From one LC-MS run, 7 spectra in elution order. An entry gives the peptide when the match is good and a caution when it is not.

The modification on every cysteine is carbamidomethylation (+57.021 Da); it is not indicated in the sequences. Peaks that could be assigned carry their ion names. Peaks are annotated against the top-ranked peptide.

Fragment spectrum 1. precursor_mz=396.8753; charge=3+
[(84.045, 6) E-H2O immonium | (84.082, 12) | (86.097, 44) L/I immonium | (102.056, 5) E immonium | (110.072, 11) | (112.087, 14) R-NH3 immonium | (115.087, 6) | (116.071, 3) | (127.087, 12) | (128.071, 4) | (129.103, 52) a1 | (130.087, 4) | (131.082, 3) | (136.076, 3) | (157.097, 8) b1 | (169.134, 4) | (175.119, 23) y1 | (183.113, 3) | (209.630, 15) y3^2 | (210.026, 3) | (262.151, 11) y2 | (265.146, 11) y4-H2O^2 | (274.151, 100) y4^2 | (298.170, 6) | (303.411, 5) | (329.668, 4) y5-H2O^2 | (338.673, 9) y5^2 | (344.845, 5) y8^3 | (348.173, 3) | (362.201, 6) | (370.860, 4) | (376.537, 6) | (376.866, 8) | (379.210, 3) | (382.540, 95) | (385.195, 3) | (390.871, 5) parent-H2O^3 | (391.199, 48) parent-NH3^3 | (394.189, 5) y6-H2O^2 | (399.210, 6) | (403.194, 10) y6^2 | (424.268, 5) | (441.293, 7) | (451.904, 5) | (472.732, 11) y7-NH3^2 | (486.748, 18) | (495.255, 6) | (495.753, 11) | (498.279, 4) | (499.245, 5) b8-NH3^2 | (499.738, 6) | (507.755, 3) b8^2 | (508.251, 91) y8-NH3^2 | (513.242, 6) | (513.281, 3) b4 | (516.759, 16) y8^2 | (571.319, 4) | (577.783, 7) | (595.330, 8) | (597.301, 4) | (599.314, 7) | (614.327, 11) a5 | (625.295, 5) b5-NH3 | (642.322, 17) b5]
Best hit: [+43.0058]-IAREEERSR
Probability: 85%

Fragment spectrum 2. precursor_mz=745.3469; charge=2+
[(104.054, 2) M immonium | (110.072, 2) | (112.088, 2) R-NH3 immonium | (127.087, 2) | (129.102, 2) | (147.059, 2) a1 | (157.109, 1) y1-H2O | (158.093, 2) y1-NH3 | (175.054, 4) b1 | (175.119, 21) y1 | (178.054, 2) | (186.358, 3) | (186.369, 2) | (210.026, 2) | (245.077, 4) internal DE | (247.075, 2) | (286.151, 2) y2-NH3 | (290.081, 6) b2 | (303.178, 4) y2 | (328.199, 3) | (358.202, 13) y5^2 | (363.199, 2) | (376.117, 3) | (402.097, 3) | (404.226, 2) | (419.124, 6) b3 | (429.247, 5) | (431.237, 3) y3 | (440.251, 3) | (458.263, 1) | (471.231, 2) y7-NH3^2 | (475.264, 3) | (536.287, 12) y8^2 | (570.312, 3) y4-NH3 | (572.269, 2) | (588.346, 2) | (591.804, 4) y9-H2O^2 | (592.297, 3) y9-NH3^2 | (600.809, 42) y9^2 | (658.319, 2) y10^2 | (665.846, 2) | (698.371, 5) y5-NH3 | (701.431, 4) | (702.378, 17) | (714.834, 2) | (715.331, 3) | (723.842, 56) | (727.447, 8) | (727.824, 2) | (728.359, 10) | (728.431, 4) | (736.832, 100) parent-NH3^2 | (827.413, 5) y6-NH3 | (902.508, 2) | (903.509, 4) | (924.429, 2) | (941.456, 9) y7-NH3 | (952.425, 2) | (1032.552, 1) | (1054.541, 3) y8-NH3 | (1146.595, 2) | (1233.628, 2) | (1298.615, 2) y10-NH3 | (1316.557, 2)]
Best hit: [+43.0058]-MDELNEQRQQR
Probability: 90%

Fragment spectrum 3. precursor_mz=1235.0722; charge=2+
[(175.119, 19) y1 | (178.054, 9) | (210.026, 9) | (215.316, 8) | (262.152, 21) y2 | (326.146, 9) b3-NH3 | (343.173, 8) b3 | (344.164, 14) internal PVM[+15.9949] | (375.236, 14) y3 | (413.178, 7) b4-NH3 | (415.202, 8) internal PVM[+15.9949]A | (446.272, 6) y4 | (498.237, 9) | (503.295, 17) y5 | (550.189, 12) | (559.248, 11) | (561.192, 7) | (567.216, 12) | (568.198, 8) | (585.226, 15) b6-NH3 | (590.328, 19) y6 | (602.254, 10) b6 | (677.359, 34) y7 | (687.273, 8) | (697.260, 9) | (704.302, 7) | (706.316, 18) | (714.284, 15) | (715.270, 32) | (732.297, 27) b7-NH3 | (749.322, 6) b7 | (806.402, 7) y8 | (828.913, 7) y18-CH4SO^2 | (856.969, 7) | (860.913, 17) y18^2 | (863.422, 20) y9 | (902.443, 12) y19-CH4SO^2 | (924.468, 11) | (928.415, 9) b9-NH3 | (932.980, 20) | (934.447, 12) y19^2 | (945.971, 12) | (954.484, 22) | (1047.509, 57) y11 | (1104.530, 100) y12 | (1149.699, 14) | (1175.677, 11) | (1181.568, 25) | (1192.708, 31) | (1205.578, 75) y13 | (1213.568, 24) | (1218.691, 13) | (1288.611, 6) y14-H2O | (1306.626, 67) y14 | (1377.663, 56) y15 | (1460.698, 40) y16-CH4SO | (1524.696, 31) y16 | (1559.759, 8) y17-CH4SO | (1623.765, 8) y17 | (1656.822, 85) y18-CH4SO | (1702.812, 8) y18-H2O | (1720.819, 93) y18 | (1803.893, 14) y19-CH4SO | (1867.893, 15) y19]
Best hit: K[+43.0058]GNSGDFPVM[+15.9949]ATTGPSGESSGALSR
Probability: 55%
Could also be: [+43.0058]-KGNSGDFPVM[+15.9949]ATTGPSGESSGALSR, 35%
The site of the modification is ambiguous.

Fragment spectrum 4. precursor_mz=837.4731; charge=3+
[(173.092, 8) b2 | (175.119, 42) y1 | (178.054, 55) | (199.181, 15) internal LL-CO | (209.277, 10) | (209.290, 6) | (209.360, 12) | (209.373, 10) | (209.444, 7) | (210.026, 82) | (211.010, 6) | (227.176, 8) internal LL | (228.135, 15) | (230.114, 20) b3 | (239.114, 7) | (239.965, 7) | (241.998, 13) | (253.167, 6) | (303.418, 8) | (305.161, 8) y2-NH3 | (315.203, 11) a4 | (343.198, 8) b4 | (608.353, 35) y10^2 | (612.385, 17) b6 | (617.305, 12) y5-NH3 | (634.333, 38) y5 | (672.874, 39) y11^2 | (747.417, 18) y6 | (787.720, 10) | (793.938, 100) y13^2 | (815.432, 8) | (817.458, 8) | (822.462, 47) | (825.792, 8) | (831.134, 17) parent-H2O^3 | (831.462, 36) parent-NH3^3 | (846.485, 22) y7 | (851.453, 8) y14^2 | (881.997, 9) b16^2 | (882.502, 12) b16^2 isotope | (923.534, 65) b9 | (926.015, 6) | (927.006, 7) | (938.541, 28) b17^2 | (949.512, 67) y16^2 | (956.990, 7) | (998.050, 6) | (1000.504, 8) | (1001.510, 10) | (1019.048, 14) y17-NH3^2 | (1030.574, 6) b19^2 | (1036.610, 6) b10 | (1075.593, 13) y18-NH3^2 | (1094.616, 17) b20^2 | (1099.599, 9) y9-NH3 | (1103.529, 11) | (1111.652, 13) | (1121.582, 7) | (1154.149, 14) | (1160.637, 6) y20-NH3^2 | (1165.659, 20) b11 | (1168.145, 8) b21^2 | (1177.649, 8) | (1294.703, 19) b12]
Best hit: TAGLLRPVDLEEVNRVIPSQFR via the M+1 peak
Probability: 99%

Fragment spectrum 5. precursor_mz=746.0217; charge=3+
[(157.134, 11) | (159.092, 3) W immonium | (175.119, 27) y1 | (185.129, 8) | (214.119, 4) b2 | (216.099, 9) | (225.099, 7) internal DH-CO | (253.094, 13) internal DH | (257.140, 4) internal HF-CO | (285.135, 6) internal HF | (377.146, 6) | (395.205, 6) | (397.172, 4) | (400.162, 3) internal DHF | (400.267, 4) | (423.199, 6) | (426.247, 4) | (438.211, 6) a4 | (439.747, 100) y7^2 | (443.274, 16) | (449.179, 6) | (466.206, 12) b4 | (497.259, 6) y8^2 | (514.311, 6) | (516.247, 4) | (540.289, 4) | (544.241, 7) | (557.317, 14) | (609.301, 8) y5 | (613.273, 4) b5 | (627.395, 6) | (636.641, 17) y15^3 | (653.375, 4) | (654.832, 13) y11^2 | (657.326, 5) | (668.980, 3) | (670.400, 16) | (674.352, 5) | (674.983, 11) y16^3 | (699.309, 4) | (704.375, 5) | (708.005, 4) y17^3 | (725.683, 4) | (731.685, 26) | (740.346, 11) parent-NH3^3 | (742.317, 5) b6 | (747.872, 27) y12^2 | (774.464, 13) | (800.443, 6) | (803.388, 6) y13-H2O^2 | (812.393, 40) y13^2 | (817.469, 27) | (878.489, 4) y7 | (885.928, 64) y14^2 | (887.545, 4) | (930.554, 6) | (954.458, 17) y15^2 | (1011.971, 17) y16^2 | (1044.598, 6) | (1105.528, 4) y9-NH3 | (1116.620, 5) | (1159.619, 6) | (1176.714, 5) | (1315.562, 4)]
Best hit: [+43.0058]-AVDHFEWSVEDIRSFAER
Probability: 85%

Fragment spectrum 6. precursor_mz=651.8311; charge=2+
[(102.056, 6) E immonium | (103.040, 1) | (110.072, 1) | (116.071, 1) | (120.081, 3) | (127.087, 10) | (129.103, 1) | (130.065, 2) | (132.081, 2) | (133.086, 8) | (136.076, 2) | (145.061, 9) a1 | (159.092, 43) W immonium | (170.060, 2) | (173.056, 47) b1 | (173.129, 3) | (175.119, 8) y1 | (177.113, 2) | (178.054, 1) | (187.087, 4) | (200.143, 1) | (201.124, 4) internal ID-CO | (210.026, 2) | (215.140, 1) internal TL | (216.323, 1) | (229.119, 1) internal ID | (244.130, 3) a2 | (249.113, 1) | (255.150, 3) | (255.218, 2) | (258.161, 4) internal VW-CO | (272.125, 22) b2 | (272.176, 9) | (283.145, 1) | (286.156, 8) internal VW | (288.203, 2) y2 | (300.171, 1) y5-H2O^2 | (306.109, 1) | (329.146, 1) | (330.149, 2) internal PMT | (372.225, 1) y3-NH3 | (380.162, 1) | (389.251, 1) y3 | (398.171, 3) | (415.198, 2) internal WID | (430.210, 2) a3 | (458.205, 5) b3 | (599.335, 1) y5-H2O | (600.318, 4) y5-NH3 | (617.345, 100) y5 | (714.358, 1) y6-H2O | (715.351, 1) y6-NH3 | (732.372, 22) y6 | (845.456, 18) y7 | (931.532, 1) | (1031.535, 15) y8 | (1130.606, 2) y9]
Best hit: [+43.0058]-EVWIDPMTLR
Probability: 90%

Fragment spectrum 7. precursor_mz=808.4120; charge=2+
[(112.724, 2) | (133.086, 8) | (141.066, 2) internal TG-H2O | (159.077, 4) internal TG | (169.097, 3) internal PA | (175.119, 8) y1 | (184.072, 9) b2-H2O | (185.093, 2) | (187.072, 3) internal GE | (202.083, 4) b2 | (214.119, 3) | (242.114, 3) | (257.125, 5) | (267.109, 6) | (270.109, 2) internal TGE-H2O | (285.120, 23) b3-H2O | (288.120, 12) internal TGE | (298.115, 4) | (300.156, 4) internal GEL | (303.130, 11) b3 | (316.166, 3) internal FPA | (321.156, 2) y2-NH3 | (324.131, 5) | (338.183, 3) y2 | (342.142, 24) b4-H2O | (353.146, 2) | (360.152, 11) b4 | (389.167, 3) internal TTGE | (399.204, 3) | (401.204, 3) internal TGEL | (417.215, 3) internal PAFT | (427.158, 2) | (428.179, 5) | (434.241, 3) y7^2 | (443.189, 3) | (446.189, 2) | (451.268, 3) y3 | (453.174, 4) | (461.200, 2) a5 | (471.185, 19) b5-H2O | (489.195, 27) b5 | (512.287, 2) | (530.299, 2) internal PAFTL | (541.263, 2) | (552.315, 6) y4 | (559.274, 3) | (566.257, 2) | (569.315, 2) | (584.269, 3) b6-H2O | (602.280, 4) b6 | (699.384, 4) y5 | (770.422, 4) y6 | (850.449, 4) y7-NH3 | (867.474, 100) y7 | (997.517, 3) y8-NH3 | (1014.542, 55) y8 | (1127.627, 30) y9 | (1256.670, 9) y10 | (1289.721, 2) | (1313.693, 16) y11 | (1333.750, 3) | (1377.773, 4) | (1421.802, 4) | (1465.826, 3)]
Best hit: [+43.0058]-GTTGELFPAFTLYR
Probability: 85%

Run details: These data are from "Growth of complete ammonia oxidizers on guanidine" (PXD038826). Organism of origin: Candidatus Nitrospira inopinata. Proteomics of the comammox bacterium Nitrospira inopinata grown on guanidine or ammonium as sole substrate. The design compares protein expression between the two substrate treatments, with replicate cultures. The digesting enzyme was trypsin. Instrument used: Q Exactive HF. Fragmentation used: HCD.